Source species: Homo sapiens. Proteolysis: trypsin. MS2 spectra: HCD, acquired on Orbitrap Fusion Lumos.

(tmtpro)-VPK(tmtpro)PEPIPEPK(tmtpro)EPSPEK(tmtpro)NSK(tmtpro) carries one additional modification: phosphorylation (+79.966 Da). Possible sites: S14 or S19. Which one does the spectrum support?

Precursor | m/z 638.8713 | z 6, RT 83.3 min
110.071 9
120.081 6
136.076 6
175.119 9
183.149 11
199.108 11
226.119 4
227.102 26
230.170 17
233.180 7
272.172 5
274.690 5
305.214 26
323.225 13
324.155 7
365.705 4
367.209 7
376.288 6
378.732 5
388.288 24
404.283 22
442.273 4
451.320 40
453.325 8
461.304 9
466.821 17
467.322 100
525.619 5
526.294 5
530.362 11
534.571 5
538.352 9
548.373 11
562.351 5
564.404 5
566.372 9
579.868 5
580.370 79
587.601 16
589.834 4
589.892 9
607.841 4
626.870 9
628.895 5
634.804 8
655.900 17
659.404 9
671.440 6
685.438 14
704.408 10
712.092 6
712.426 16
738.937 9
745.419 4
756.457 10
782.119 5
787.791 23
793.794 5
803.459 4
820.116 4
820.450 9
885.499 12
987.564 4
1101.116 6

(tmtpro)-VPK(tmtpro)PEPIPEPK(tmtpro)EPS(ph)PEK(tmtpro)NSK(tmtpro), modified at S14. Putting the modification on S14 matches y2 at 538.352 and y6^2 at 655.900; putting it on S19 does not.

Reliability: secure
What each peak is: 199.11 = int. PE-CO, 227.10 = int. PE, 305.21 = intact tag, 324.16 = int. PEP, 376.29 = a1, 404.28 = b1, 451.32 = y1, 467.32 = b3^2, 525.62 = y8^3, 530.36 = int. PK(tmtpro), 538.35 = y2, 562.35 = int. K(tmtpro)E, 580.37 = b5^2, 628.90 = b6^2, 655.90 = y6^2, 659.40 = int. K(tmtpro)PE, 685.44 = b7^2, 738.94 = y8-H3PO4^2, 756.46 = int. PK(tmtpro)PE, 803.46 = y9-H3PO4^2, 820.45 = y13^3, 885.50 = int. PEPK(tmtpro)E